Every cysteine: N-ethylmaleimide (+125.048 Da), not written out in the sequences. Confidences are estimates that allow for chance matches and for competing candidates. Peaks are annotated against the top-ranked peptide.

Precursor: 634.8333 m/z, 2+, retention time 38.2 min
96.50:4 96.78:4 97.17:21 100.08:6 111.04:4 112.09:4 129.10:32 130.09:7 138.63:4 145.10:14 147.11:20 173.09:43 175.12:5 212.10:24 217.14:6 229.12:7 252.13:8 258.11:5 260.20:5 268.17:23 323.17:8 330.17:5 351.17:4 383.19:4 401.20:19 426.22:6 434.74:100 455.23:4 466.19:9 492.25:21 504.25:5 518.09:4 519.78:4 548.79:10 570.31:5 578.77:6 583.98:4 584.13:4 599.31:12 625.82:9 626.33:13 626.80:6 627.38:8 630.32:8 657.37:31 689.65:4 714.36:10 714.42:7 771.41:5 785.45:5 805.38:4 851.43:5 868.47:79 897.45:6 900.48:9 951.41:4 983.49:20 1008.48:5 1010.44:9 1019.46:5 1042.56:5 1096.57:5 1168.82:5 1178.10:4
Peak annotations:
112.09	imm(R-NH3)
129.10	y1-H2O
130.09	y1-NH3
145.10	a2
147.11	y1
173.09	b2
212.10	int(PN)
229.12	int(ID)
258.11	int(EQ)
268.17	b3-H2O
330.17	int(TID)
383.19	b4-H2O
401.20	b4
426.22	y7-NH3++
434.74	y7++
492.25	y8++
548.79	y9++
599.31	y10++
625.82	parent-H2O++
626.33	parent-NH3++
657.37	y5
771.41	y6
851.43	y7-NH3
868.47	y7
983.49	y8
1096.57	y9
Leading candidate: ATIDPNPEQRK
Probability: 99%
Modifications: none
Monoisotopic mass: 1267.6521 Da
Matched intensity: 70%
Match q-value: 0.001
Protein match: GH01576p (msk, Q86NK4)

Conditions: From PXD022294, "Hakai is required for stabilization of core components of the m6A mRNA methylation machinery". Organism(s): Drosophila melanogaster. The protease here was trypsin. Acquisition: HCD on Q Exactive Plus.